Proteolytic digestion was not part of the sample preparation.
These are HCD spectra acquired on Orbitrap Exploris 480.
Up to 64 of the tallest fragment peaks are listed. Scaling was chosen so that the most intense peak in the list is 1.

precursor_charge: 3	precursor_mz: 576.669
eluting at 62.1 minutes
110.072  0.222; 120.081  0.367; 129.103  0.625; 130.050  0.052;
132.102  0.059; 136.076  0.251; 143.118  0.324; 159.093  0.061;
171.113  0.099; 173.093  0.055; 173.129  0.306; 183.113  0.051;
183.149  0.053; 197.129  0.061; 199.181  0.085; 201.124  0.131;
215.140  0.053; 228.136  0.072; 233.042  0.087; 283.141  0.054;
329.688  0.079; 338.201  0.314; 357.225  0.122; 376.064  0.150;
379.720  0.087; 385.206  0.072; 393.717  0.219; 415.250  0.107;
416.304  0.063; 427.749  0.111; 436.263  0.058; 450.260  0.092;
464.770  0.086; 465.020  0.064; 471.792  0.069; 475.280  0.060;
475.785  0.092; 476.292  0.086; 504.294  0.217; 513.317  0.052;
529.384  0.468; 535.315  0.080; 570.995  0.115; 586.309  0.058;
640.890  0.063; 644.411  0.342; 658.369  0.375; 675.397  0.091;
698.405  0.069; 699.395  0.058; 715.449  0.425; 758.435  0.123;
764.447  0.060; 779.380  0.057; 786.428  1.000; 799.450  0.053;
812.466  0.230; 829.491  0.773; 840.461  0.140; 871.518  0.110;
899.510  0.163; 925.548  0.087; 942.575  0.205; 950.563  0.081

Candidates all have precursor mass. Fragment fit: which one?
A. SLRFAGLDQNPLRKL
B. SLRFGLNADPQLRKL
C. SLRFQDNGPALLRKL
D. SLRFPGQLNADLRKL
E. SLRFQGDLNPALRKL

The answer is SLRFPGQLNADLRKL, option D. Matched b and y ion counts: 7 for A, 7 for B, 7 for C, 18 for D and 7 for E.

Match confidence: 0.99
Marked peaks: 120.08 (imm(F)), 132.10 (y1), 173.13 (a2), 183.11 (b2-H2O), 201.12 (b2), 228.14 (int. LN), 283.14 (int. PGQ), 329.69 (b6^2), 357.23 (b3), 385.21 (b7-NH3^2), 393.72 (b7^2), 415.25 (y7^2), 450.26 (b8^2), 471.79 (y8^2), 504.29 (b4), 513.32 (int. DLRK), 529.38 (y4), 571.00 (parent-NH3^3), 644.41 (y5), 658.37 (b6), 715.45 (y6), 758.44 (a7), 764.45 (y13^2), 786.43 (b7), 812.47 (y7-NH3), 829.49 (y7), 871.52 (a8), 899.51 (b8), 925.55 (y8-NH3), 942.58 (y8)